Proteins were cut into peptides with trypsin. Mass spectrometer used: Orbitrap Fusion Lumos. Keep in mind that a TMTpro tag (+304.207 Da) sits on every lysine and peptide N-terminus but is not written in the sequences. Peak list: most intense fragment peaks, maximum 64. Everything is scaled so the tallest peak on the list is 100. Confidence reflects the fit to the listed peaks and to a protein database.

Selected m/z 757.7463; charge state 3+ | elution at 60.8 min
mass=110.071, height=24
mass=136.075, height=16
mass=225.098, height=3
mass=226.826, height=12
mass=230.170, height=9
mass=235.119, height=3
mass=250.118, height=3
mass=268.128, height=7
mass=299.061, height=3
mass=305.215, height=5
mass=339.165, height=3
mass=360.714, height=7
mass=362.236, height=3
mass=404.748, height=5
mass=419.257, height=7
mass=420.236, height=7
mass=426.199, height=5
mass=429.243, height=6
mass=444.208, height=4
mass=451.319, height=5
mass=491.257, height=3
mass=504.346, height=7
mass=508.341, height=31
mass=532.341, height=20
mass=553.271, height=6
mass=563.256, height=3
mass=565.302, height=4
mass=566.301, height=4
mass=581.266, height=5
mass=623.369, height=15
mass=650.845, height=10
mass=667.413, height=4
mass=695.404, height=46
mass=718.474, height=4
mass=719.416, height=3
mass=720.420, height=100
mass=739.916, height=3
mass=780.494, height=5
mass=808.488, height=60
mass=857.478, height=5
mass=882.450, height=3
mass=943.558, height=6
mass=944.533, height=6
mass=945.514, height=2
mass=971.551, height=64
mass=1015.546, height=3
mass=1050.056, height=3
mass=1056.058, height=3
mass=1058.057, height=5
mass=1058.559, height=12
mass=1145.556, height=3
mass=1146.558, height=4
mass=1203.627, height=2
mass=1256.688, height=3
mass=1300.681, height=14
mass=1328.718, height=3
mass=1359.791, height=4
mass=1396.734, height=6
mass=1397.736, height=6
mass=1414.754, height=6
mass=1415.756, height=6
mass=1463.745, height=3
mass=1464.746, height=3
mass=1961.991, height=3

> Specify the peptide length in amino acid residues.
16 residues long.

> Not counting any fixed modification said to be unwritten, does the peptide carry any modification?
No reportable modification.

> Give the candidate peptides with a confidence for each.
GGIYLYPSTASHPDGK
Match confidence: near certain, 99%
Runners-up: n/a

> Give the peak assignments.
110.07 (immonium H), 136.08 (immonium Y), 225.10 (internal-SH), 235.12 (internal-HP), 305.22 (cleaved tag), 360.71 (y4++), 362.24 (b1), 419.26 (b2), 420.24 (y5-H2O++), 429.24 (y5++), 444.21 (internal-PSTAS), 451.32 (y1), 504.35 (a3), 508.34 (y2), 532.34 (b3), 581.27 (internal-PSTASH), 623.37 (y3), 650.85 (y10++), 667.41 (a4), 695.40 (b4), 720.42 (y4), 780.49 (a5), 808.49 (b5), 857.48 (y5), 882.45 (b14++), 943.56 (a6), 971.55 (b6), 1015.55 (y7), 1203.63 (y9), 1256.69 (b9), 1300.68 (y10), 1396.73 (b11-H2O), 1397.74 (b11-H2O isotope), 1414.75 (b11), 1415.76 (b11 isotope), 1463.75 (y11), 1464.75 (y11 isotope)

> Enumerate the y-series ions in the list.
y1, y2, y3, y4, y5, y7, y9, y10 and y11.

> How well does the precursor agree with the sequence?
That is an error of -0.9 ppm, since the calculated m/z is 757.7470.

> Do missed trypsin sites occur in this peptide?
Zero.

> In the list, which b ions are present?
b1, b2, b3, b4, b5, b6, b9, b11 and b14.